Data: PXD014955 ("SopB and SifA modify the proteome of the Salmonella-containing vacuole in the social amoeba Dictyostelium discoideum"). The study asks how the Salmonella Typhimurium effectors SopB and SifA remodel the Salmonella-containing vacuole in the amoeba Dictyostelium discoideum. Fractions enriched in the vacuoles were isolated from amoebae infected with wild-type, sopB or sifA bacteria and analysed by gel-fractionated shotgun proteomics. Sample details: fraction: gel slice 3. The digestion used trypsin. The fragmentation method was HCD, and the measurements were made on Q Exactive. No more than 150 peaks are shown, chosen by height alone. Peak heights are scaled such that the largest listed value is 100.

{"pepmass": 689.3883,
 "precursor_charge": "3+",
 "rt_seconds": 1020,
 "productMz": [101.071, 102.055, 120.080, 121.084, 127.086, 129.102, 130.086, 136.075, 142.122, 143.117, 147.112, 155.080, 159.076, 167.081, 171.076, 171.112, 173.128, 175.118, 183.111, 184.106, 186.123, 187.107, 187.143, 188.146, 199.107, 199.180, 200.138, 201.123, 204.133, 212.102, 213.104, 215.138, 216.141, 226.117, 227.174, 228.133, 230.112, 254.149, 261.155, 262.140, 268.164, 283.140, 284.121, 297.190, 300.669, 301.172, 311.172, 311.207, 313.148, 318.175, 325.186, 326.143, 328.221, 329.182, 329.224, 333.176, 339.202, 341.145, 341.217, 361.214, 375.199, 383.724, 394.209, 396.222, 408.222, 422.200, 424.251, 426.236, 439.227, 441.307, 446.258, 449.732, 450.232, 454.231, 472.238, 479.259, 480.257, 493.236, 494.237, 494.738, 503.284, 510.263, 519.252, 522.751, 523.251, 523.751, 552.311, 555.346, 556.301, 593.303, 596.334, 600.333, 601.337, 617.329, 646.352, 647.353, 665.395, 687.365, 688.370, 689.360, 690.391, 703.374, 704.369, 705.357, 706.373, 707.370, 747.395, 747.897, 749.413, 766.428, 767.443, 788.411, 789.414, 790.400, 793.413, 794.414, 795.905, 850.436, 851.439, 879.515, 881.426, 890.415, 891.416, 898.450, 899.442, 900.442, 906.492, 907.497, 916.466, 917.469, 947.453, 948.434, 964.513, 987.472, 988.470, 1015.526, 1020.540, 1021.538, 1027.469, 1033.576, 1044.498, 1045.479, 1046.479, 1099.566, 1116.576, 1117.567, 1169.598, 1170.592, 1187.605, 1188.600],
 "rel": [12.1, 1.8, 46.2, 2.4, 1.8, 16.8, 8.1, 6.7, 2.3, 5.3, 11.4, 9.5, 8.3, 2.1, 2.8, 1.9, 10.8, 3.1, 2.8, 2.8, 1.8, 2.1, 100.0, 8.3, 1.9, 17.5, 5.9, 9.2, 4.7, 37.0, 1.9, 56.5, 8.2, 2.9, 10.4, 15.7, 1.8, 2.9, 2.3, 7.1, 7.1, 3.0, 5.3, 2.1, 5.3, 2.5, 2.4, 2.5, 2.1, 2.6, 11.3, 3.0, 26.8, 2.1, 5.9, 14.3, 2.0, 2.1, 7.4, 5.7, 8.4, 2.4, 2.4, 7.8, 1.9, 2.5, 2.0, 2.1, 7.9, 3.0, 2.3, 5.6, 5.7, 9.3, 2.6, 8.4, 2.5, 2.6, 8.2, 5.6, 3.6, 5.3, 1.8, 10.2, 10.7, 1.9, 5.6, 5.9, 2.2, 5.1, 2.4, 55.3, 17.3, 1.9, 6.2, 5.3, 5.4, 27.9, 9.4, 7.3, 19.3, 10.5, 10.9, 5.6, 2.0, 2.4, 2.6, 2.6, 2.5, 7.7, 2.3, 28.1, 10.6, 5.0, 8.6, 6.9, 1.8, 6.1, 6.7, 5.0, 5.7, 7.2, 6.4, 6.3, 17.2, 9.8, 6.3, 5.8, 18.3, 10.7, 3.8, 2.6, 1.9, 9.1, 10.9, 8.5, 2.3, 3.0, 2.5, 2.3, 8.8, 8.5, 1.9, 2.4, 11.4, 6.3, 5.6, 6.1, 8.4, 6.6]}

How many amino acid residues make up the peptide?
A total of 20 residues.

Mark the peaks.
- y1, 147.112
- y2, 262.140
- y3, 333.176
- y4, 446.258
- y5, 503.284
- y6, 600.333
- y6^2, 300.669
- y7, 687.365
- y8, 788.411
- y9, 916.466
- y10, 1015.526
- y11, 1116.576
- y12, 1187.605
- b2, 215.138
- b3, 328.221
- b4, 441.307
- b5, 555.346
- b8, 879.515
- y1-H2O, 129.102
- y1-NH3, 130.086
- y9-H2O, 898.450
- y9-NH3, 899.442
- y9-H2O^2, 449.732
- y9-NH3^2, 450.232
- y11-NH3, 1099.566
- y12-H2O, 1169.598
- y12-NH3, 1170.592
- y15-H2O^2, 747.395
- y15-NH3^2, 747.897
- b7-NH3, 749.413
- a2, 187.143
- prec^2, 1033.576
- int. PG-CO, 127.086
- int. GL-CO, 143.117
- int. PG, 155.080
- int. GL, 171.112
- int. TV-CO, 173.128
- int. TV-H2O, 183.111
- int. NP-CO, 184.106
- int. IL-CO, 199.180
- int. IN-CO, 200.138
- int. TV, 201.123
- int. NP, 212.102
- int. IL, 227.174
- int. IN, 228.133
- int. QT, 230.112
- int. PGL, 268.164
- int. TVQ-H2O, 311.172
- int. INP, 325.186
- int. NPN, 326.143
- int. TVQ, 329.182
- int. PGLA, 339.202
- int. LIN, 341.217
- int. PNIA, 396.222
- int. INPN, 439.227
- int. PNIATV, 596.334
- immonium Q, 101.071
- a2+i, 188.146
- int. NP+i, 213.104
- b2+i, 216.141
- y6^2+i, 301.172
- b3+i, 329.224
- y6+i, 601.337
- y7+i, 688.370
- y8+i, 789.414
- y9-NH3+i, 900.442
- y9+i, 917.469
- y12+i, 1188.600

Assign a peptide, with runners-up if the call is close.
#1 TILINPNIATVQTSPGLADK (prob. 0.99)

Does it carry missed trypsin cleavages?
No missed sites.

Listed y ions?
y1, y2, y3, y4, y5, y6, y7, y8, y9, y10, y11 and y12.